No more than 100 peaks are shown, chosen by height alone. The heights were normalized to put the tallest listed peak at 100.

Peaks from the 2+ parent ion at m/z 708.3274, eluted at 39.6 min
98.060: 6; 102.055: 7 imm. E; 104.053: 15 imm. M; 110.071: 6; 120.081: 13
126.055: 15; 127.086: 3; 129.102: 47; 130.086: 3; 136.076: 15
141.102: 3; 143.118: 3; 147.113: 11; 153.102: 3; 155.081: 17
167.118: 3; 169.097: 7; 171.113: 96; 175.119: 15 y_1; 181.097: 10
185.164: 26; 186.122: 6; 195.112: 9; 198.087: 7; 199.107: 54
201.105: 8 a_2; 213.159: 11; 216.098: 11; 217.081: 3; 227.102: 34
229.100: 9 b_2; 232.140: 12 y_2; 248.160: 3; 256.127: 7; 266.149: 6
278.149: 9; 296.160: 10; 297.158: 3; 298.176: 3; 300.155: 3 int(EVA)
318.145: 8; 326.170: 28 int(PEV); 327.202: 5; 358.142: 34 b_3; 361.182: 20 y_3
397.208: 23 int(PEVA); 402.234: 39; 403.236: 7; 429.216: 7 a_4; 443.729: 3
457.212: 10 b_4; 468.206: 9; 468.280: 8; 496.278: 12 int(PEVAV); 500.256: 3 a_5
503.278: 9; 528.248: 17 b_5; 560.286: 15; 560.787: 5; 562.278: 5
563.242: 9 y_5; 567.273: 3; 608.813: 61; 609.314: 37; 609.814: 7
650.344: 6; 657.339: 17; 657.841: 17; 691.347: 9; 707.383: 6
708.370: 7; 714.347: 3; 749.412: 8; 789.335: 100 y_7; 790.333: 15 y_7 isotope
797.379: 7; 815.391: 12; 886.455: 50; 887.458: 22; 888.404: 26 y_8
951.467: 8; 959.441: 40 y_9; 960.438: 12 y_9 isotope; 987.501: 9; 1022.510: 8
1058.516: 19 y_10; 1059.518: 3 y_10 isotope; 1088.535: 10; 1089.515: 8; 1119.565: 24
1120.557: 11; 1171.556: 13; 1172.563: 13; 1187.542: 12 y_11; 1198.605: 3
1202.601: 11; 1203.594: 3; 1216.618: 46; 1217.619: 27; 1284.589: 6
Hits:
  MPEVAVPESDEGR, 99%
Chemical formula: C58H94N16O23S; Calculated monoisotopic mass: 1414.6398 Da; Protein match: Chorismate synthase (PANT1444_LOCUS21661, A0A7S0NGB0); Location: 163-175; Measured neutral mass: 1414.640 Da; Stretches of unproven order: M1-P2, P7-E8, S9-D10

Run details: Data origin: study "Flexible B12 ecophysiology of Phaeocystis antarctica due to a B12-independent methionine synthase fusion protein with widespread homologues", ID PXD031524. In terms of species, the sample is from Phaeocystis antarctica. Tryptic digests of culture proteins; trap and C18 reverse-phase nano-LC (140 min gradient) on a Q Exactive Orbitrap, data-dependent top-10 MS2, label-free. Digestion enzyme: trypsin. Acquired on Q Exactive.